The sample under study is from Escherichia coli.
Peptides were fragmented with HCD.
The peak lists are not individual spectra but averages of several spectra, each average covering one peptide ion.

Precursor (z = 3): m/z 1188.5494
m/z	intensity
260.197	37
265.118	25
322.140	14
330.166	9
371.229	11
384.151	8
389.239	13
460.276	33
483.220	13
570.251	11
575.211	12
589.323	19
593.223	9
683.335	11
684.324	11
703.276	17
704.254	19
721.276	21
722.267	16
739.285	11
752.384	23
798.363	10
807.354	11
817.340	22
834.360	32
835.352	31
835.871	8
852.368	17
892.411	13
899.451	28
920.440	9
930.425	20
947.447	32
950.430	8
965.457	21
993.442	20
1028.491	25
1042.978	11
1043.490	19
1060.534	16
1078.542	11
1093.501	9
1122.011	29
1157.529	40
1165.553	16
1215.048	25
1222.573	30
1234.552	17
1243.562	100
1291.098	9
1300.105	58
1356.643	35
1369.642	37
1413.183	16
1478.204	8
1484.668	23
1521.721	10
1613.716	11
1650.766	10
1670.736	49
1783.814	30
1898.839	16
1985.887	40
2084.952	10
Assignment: TYGSNSELLLGN[+0.9840]AGTVSDLGEDFGHEFYEAELK
Probability correct: 99%
PTMs: deamidation on N12 | Molecular formula: C157H231N37O58 | Intensity explained: 85% | Source protein: Aerobic glycerol-3-phosphate dehydrogenase (glpD, P13035) | Location: 420-452 | Order not shown by the fragments: T1-Y2, S4-E7, L32-K33
Peak labels: 260.197 (y2), 389.239 (y3), 460.276 (y4), 589.323 (y5), 752.384 (y6), 899.451 (y7), 1028.491 (y8), 1165.553 (y9), 1222.573 (y10), 1369.642 (y11), 1484.668 (y12), 1613.716 (y13), 807.354 (y13++), 1670.736 (y14), 835.871 (y14++), 1783.814 (y15), 892.411 (y15++), 1898.839 (y16), 1985.887 (y17), 993.442 (y17++), 2084.952 (y18), 1042.978 (y18++), 1093.501 (y19++), 1122.011 (y20++), 1157.529 (y21++), 1215.048 (y22++), 1243.562 (y23++), 1300.105 (y24++), 1356.643 (y25++), 1413.183 (y26++), 265.118 (b2), 322.140 (b3), 739.285 (b7), 852.368 (b8), 965.457 (b9), 1078.542 (b10), 371.229 (y3-H2O), 1234.552 (y23-H2O++), 1291.098 (y24-H2O++), 593.223 (b6-NH3), 721.276 (b7-H2O), 722.267 (b7-NH3), 834.360 (b8-H2O), 835.352 (b8-NH3), 947.447 (b9-H2O), 1060.534 (b10-H2O), 330.166 (internal-SEL), 1043.490 (y18++ isotope)